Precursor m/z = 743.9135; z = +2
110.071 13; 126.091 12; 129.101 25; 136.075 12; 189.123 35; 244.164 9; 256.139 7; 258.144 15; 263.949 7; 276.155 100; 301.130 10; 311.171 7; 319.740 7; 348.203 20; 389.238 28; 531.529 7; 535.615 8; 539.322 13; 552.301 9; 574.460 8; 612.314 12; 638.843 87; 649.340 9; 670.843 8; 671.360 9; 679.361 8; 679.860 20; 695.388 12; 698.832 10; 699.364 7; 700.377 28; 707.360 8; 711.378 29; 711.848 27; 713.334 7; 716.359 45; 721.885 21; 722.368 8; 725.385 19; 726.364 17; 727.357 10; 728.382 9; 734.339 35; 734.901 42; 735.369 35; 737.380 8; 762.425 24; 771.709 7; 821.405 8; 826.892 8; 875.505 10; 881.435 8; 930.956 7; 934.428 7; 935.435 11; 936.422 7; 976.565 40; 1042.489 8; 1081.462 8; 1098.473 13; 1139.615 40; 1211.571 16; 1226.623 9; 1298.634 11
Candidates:
#1 PLHYTIIMSRQK (99%)
Modified residues: none
Chemical formula: C67H111N19O17S
Calculated mass: 1485.8126 Da
Precursor mass error: -0.1 ppm
Intensity explained: 34%
Observed mass: 1485.812 Da
Residues the ladder does not order: M8-K12
Fragment assignments:
| m/z | ion |
|---|---|
| 110.071 | imm(H) |
| 129.101 | y1-H2O |
| 136.075 | imm(Y) |
| 258.144 | y2-NH3 |
| 348.203 | b3 |
| 612.314 | b5 |
| 638.843 | y10^2+ |
| 649.340 | y5 |
| 695.388 | y11^2+ |
| 725.385 | b6 |
| 734.901 | precursor-H2O^2+ |
| 762.425 | y6 |
| 875.505 | y7 |
| 976.565 | y8 |
| 1139.615 | y9 |

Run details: Experimental condition: run type: standard. Frag. method: HCD. No biological sample was used; the peptides were synthesised.